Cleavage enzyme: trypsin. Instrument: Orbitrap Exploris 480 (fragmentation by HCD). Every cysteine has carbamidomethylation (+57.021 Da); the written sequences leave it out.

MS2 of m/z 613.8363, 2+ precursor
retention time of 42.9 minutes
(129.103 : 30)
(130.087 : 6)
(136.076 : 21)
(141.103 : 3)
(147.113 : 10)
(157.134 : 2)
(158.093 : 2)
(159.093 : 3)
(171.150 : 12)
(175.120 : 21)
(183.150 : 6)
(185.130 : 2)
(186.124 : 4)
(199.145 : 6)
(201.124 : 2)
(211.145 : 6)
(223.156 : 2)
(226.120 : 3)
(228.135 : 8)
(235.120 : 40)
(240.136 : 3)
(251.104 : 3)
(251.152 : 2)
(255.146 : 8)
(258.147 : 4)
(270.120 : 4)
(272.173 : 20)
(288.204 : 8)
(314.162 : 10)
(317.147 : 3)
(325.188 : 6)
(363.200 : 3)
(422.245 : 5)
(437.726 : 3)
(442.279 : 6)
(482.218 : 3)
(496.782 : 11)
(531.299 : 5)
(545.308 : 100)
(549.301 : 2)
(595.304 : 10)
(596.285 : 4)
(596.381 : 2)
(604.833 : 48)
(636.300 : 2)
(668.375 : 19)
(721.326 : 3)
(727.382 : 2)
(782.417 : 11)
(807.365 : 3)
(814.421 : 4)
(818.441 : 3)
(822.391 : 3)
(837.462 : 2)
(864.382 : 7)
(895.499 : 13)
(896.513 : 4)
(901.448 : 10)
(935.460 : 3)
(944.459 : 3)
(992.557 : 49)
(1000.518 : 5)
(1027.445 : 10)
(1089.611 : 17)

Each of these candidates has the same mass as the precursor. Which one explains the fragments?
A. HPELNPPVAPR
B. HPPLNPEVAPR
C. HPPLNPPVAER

Answer: B, HPPLNPEVAPR.

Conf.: firm
Assigned peaks: y1 (175.12) | y2 (272.17) | y4 (442.28) | y6 (668.38) | y7 (782.42) | y8 (895.50) | y9 (992.56) | y9++ (496.78) | y10 (1089.61) | y10++ (545.31) | b2 (235.12) | y1-NH3 (158.09) | y2-NH3 (255.15) | b3-H2O (314.16) | parent-H2O++ (604.83) | int PL-CO (183.15) | int PL (211.15) | int LN (228.14) | int PLN (325.19)